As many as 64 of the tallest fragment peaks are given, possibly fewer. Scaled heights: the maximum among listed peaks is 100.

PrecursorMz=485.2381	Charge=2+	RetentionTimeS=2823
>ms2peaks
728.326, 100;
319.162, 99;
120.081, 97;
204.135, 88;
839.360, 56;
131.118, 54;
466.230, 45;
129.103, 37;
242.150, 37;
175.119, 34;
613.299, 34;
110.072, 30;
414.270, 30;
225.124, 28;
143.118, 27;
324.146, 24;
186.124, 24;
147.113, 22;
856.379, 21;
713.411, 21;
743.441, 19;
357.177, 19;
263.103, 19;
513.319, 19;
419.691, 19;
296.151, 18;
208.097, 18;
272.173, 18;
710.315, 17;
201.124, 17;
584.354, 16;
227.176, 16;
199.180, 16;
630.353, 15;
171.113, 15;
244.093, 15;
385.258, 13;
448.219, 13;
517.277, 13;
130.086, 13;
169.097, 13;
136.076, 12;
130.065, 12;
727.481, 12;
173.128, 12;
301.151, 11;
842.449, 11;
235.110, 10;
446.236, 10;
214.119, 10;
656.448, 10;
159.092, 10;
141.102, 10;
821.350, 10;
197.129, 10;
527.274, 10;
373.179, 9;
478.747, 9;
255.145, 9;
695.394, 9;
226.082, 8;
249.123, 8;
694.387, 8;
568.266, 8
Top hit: LQDFFN[+0.9840]GK, probability 99%
Modifications: deamidation on N6; Precursor error: +1.3 ppm; Intensity explained: 56%; Observed mass: 968.462 Da
What each peak is:
m/z 147.113: y1
m/z 204.135: y2
m/z 319.162: y3
m/z 466.230: y4
m/z 613.299: y5
m/z 728.326: y6
m/z 856.379: y7
m/z 242.150: b2
m/z 357.177: b3
m/z 129.103: y1-H2O
m/z 130.086: y1-NH3
m/z 186.124: y2-H2O
m/z 301.151: y3-H2O
m/z 448.219: y4-H2O
m/z 710.315: y6-H2O
m/z 839.360: y7-NH3
m/z 419.691: y7-H2O²⁺
m/z 225.124: b2-NH3
m/z 235.110: internal DF-CO
m/z 244.093: internal QD
m/z 263.103: internal DF
m/z 120.081: imm F

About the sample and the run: The biological source of the sample is Homo sapiens. Fragmentation used: HCD.